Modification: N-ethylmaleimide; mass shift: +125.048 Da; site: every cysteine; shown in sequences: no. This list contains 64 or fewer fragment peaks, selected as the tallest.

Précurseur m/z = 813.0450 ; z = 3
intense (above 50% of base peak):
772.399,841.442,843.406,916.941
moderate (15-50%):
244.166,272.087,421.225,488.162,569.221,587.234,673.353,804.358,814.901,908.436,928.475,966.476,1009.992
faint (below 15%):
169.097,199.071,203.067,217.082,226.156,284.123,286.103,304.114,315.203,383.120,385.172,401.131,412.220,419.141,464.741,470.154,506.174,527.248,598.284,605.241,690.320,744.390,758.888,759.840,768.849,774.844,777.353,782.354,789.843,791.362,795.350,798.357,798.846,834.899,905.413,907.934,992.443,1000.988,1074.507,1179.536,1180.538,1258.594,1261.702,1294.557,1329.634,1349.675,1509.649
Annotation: 244.17 [y(2)], 315.20 [y(3)], 673.35 [y(6)], 744.39 [y(7)], 841.44 [y(8)], 421.23 [y(8)^2], 928.48 [y(9)], 464.74 [y(9)^2], 1258.59 [y(12)], 1329.63 [y(13)], 814.90 [y(16)^2], 843.41 [y(17)^2], 916.94 [y(18)^2], 966.48 [y(19)^2], 1009.99 [y(20)^2], 1074.51 [y(21)^2], 203.07 [b(2)], 419.14 [b(4)], 506.17 [b(5)], 605.24 [b(6)], 1179.54 [b(12)], 1294.56 [b(13)], 1509.65 [b(15)], 798.85 [b(16)^2], 226.16 [y(2)-18], 412.22 [y(8)-18^2], 834.90 [y(17)-17^2], 907.93 [y(18)-18^2], 908.44 [y(18)-17^2], 1000.99 [y(20)-18^2], 272.09 [b(3)-18], 401.13 [b(4)-18], 488.16 [b(5)-18], 587.23 [b(6)-18], 789.84 [b(16)-18^2], 169.10 [int(PA)], 199.07 [int(SE-18)], 217.08 [int(SE)], 286.10 [int(SSE-18)], 304.11 [int(SSE)], 527.25 [int(PATQE)], 598.28 [int(PATQEA)], 1180.54 [b(12)+i]
Match: DSSESVFGGNKADSQSPATQEAPK
P(correct): 99%
Competing matches: none in contention
PTMs: none; Elemental formula: C100H157N29O42; Calculated mass: 2436.1041 Da; Precursor error: +3.7 ppm; Bond coverage: 16 of 23; Protein's organism: Drosophila melanogaster; Observed mass: 2436.113 Da; Stretches of unproven order: D1-S2, G9-K11, S14-Q15, T19-E21, P23-K24

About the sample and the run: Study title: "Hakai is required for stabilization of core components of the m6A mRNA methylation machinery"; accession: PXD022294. The sample derives from Drosophila melanogaster. Recorded for this sample: strain: S2R+; material: cells; genotype: control knockdown (lacZ dsRNA). The proteins underwent trypsin digestion. The instrument in this experiment was Q Exactive Plus; ions were fragmented by HCD.